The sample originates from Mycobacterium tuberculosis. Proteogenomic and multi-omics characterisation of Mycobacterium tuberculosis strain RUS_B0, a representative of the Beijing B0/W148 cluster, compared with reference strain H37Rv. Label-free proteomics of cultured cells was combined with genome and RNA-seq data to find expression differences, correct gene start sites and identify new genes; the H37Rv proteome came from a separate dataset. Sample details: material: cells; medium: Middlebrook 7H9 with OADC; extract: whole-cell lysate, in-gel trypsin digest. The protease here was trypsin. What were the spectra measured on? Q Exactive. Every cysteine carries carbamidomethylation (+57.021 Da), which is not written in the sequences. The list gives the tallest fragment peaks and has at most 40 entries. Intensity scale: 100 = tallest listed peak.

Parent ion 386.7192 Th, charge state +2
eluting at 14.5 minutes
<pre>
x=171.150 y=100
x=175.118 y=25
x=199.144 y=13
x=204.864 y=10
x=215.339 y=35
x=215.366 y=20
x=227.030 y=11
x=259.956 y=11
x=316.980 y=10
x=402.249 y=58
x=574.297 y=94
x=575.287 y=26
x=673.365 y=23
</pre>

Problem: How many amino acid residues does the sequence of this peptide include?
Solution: 8 residues.

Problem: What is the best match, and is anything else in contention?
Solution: VVGDVAGR, secure

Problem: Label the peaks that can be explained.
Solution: 175.118 is y1 +R; 402.249 is y4 +VAG; 574.297 is y6 +GD; 673.365 is y7 +V; 199.144 is b2 +VV; 171.150 is a2